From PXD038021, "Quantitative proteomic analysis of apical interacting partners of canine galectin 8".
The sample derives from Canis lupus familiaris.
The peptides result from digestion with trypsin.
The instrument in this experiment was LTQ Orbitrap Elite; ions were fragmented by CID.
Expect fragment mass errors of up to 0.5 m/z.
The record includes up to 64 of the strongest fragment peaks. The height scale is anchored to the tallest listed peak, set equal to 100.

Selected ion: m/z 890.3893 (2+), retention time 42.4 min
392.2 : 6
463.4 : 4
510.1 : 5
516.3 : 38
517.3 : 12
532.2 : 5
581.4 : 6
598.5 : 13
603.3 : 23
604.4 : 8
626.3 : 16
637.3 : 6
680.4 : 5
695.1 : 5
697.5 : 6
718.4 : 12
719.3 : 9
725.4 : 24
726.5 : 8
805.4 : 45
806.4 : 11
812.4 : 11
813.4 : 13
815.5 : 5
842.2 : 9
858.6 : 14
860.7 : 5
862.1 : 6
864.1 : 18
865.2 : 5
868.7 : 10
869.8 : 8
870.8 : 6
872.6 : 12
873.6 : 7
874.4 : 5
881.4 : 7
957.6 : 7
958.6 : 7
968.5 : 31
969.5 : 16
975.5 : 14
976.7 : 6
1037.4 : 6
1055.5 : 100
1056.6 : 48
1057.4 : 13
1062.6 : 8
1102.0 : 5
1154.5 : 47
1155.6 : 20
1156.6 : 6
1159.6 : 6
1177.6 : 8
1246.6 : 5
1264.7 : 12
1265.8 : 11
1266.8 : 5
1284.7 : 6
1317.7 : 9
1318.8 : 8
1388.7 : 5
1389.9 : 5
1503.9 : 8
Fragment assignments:
* 516.3 = y4
* 603.3 = y5 +S
* 718.4 = y6 +D
* 805.4 = y7 +S
* 968.5 = y8 +Y
* 1055.5 = y9 +S
* 1154.5 = y10 +V
* 1317.7 = y11 +Y
* 1388.7 = y12 +A
* 392.2 = b3 +LYD
* 463.4 = b4 +A
* 626.3 = b5 +Y
* 725.4 = b6 +V
* 812.4 = b7 +S
* 975.5 = b8 +Y
* 1062.6 = b9 +S
* 1177.6 = b10 +D
* 1264.7 = b11 +S
* 1037.4 = y9-H2O
* 957.6 = b8-H2O
* 1159.6 = b10-H2O
* 1246.6 = b11-H2O
* 598.5 = a5
* 697.5 = a6
* 517.3 = y4 M+1
* 604.4 = y5 M+1
* 726.5 = b6 M+1
* 806.4 = y7 M+1
* 969.5 = y8 M+1
* 1056.6 = y9 M+1
* 1155.6 = y10 M+1
* 1265.8 = b11 M+1
* 1318.8 = y11 M+1
* 1389.9 = y12 M+1
Hits:
- LYDAYVSYSDSPEDR (99%)
Modifications: none | Chemical formula: C78H110N18O30 | Monoisotopic mass: 1778.7635 Da | Precursor error: +0.3 ppm | Bond coverage: 9 of 14 | From protein: Single Ig IL-1-related receptor (SIGIRR, A0A8I3Q0J2) | Protein positions: 169-183